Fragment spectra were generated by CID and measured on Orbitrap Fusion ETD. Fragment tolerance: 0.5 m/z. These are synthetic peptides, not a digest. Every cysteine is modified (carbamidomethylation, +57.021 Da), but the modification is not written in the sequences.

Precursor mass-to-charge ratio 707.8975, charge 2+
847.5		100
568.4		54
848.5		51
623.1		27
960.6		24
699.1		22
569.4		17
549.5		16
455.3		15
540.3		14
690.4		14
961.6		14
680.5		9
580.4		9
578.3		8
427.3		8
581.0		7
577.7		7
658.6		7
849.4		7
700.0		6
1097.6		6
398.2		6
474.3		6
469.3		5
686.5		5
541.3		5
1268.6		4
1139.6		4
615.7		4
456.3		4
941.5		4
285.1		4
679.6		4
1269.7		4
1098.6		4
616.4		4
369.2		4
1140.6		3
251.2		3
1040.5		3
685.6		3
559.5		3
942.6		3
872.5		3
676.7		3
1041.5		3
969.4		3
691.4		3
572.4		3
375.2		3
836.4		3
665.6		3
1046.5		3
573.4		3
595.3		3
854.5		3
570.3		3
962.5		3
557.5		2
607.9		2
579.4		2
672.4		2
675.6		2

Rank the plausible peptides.
1. VAFHIPFEVVEK, firm, 99%

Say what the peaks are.
847.5: y_7
568.4: b_5
848.5: y_7 13C
623.1: y_10++
960.6: y_8
699.1: p-H2O++
569.4: b_5 13C
549.5: y_9++
455.3: b_4
540.3: a_5
961.6: y_8 13C
427.3: a_4
1097.6: y_9
474.3: y_4
1268.6: b_11
1139.6: b_10
941.5: b_8
1269.7: b_11 13C
1098.6: y_9 13C
1140.6: b_10 13C
1040.5: b_9
375.2: y_3

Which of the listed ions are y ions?
y3, y4, y7, y8, y9 and y10.

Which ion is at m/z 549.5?
The annotation at m/z 549.5 is y_9++, which stands for the last 9 residues (HIPFEVVEK), charge 2+.